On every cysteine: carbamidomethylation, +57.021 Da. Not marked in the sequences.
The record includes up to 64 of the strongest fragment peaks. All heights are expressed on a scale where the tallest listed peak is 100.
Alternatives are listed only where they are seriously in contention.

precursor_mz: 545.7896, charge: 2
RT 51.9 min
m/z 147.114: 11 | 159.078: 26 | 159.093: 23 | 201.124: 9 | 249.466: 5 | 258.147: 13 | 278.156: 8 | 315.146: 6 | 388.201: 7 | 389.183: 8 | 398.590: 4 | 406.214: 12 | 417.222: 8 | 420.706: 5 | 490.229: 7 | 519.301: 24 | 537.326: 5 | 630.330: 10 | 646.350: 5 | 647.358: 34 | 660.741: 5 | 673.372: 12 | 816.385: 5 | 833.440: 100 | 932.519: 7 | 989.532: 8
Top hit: TGVWQIQMK - 99%
Formula: C49H79N13O13S; Share of listed intensity explained: 83%; Backbone bonds with an ion: 8 of 8; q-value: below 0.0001; Protein's organism: Homo sapiens; Order not fixed by the main ion series: none
Fragment ions:
y1+	147.114
y2+	278.156
y3+	406.214
y4+	519.301
y5+	647.358
y6+	833.440
y6++	417.222
y7+	932.519
y8+	989.532
b2+	159.078
b3+	258.147
y3-H2O+	388.201
y3-NH3+	389.183
y5-NH3+	630.330
internal WQ	315.146
imm. W	159.093

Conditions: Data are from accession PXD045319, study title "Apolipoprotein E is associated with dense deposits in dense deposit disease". This sample is of Homo sapiens origin. Conditions of this sample: material: laser-microdissected glomeruli (FFPE kidney biopsy); clinical group: C3 glomerulonephritis. Protease for the digest: trypsin.